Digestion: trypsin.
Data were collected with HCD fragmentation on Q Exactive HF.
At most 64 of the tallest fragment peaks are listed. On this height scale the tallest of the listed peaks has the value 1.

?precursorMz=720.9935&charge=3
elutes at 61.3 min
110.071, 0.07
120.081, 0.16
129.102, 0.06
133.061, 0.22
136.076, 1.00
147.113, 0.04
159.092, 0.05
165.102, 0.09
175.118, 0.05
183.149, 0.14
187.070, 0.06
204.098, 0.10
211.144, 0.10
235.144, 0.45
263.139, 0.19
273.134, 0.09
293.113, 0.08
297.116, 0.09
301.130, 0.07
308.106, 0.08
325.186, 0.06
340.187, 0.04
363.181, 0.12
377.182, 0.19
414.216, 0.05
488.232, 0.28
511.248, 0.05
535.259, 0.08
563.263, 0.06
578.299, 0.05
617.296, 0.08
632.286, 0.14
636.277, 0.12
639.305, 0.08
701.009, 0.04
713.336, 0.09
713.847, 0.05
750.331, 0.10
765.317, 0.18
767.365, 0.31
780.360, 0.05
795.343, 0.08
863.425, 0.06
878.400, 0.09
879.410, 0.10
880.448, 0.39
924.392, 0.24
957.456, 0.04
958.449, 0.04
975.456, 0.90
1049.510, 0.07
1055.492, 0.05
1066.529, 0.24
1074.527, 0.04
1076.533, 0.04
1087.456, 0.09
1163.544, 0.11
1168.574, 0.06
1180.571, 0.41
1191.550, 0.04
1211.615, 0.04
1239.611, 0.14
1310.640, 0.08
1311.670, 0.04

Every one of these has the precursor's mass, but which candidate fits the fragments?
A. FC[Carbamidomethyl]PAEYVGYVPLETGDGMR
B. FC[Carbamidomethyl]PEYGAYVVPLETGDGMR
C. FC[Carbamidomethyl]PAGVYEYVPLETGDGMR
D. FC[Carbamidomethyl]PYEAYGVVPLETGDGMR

(C)
Series b and y, matched ions: 11 for A, 10 for B, 13 for C and 10 for D.

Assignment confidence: high, 99%
Fragment matches: 175.118: y1 +R, 363.181: y3 +GM, 636.277: y6 +TGD, 765.317: y7 +E, 878.400: y8 +L, 975.456: y9 +P, 488.232: y9(2+), 1074.527: y10 +V, 308.106: b2 +FC[Carbamidomethyl], 632.286: b6, 795.343: b7 +Y, 924.392: b8 +E, 1087.456: b9 +Y, 183.149: internal PL-28, 211.144: internal PL, 235.144: internal VY-28, 263.139: internal VY, 293.113: internal YE, 325.186: internal PAGV, 340.187: internal PLE, 617.296: internal PAGVYE, 120.081: immonium F, 136.076: immonium Y, 879.410: y8+i